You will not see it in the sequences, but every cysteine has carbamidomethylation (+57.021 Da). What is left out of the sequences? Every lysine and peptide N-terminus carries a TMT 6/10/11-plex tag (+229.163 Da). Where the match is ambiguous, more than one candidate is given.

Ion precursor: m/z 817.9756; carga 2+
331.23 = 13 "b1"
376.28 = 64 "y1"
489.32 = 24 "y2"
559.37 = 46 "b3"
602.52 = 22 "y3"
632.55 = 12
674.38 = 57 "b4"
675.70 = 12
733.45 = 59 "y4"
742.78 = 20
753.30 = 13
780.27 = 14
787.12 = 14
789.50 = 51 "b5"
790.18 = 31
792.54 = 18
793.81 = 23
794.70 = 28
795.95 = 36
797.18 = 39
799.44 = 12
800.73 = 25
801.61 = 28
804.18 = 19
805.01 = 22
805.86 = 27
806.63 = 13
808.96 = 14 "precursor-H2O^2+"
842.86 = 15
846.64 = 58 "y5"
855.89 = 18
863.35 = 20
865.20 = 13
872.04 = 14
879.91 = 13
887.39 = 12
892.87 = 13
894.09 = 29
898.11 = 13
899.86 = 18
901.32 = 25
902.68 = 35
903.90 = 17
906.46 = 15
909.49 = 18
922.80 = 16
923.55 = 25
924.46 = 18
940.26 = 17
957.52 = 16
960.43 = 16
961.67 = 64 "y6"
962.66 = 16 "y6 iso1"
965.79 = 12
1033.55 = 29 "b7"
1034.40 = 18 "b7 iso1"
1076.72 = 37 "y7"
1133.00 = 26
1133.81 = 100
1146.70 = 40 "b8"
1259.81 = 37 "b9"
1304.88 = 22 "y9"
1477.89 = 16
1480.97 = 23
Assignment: TLDN[Deamidated]DIMLIK
Match probability: 99%
Modified residues: deamidation on N4; Molecular formula: C67[13C]8H129N13[15N]2O22S; Monoisotopic mass: 1633.9366 Da; Share of listed intensity explained: 41%; Bond coverage: 8 of 9; Measured neutral mass: 1633.937 Da

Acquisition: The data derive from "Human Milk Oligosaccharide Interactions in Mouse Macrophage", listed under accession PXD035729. The sample was prepared from Mus musculus. Recorded for this sample: strain: RAW 264.7; material: macrophage cells; extract: streptavidin enrichment of probe-crosslinked proteins. Protease used: trypsin. For these spectra the fragmentation method was CID. Fragment m/z values are accurate only to about 0.5.